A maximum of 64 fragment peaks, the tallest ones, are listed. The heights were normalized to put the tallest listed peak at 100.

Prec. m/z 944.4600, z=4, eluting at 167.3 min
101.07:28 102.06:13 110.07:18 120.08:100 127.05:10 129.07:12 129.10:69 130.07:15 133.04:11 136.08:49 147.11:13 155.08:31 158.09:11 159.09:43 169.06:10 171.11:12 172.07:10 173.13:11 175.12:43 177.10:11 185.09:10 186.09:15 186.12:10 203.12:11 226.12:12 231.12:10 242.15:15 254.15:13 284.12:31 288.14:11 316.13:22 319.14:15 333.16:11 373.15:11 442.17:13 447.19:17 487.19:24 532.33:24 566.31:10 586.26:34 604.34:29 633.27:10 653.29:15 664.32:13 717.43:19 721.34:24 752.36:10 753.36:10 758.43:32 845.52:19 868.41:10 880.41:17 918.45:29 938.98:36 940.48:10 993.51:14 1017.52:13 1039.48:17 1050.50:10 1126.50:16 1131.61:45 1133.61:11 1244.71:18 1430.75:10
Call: QGFGNVATNTDGKNYC[Carbamidomethyl]GLPGEYWLGNDKISQLTR isolated at M+1
Estimated probability: 85%
Close rivals: other (15%)
Bond coverage: 9 of 33
Source protein: Fibrinogen beta chain (FGB, P02675)
Location: 301-334
Species: Homo sapiens
Explained peaks:
101.07 28 a1
102.06 13 immonium E
110.07 18 ?
120.08 100 immonium F
127.05 10 ?
129.07 12 ?
129.10 69 ?
130.07 15 ?
133.04 11 immonium C(cam)
136.08 49 immonium Y
147.11 13 ?
155.08 31 internal PG
158.09 11 a2
159.09 43 immonium W
169.06 10 b2-NH3
171.11 12 internal VA
172.07 10 internal GN
173.13 11 ?
175.12 43 y1
177.10 11 ?
185.09 10 ?
186.09 15 b2
186.12 10 y3-H2O++
203.12 11 ?
226.12 12 ?
231.12 10 ?
242.15 15 internal QL
254.15 13 ?
284.12 31 internal PGE
288.14 11 ?
316.13 22 b3-NH3
319.14 15 internal FGN
333.16 11 b3
373.15 11 b4-NH3
442.17 13 ?
447.19 17 internal PGEY
487.19 24 b5-NH3
532.33 24 ?
566.31 10 y10++
586.26 34 b6-NH3
604.34 29 y5
633.27 10 internal PGEYW
653.29 15 ?
664.32 13 ?
717.43 19 y6
721.34 24 ?
752.36 10 ?
753.36 10 ?
758.43 32 ?
845.52 19 y7
868.41 10 ?
880.41 17 ?
918.45 29 ?
938.98 36 y16++
940.48 10 ?
993.51 14 ?
1017.52 13 ?
1039.48 17 ?
1050.50 10 ?
1126.50 16 ?
1131.61 45 y10
1133.61 11 ?
1244.71 18 y11
1430.75 10 ?

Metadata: The sample was taken from Homo sapiens. Experimental condition: material: peripheral blood mononuclear cells; treatment: untreated control; extract: nuclear proteins; method: Q Exactive LC-MS/MS. Protease for the digest: trypsin. MS2 fragmentation method: HCD.